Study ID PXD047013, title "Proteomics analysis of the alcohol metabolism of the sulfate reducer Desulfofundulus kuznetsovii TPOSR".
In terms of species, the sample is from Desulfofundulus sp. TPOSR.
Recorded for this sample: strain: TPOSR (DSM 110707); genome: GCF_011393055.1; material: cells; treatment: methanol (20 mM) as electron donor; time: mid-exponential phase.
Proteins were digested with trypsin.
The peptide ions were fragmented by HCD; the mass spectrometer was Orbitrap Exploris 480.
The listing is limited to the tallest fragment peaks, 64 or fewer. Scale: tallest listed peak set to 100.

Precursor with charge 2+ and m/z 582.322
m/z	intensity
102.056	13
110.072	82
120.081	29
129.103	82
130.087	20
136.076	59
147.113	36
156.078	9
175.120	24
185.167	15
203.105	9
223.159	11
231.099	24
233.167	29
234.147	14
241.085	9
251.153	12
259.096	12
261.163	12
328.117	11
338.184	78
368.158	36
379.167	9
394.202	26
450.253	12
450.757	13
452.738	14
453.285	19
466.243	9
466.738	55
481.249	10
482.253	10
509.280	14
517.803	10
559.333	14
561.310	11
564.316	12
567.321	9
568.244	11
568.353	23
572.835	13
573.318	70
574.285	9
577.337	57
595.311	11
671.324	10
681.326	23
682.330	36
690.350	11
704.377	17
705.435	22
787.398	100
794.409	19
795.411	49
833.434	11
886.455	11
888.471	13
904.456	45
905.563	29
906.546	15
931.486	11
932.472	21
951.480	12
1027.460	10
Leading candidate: EESLKPYGIK
Confidence: very strong
Next best: n/a
Modified residues: none
Chemical formula: C53H86N12O17
Monoisotopic mass: 1162.6234 Da
Intensity explained: 35%
Bond coverage: 6 of 9
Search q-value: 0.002
Observed mass: 1162.629 Da
Peptide ends: one end was not made by the enzyme
Order not shown by the fragments: S3-L4, P6-G8
Peak annotations:
a1	102.056
y1-H2O	129.103
y1-NH3	130.087
Imm-Y	136.076
y1	147.113
a2	231.099
b2-H2O	241.085
b2	259.096
b3-H2O	328.117
y8²⁺	453.285
y9-NH3²⁺	509.280
y9²⁺	517.803
precursor-H2O²⁺	573.318
y5	577.337
y6	705.435
b8-H2O	886.455
b8	904.456
y8	905.563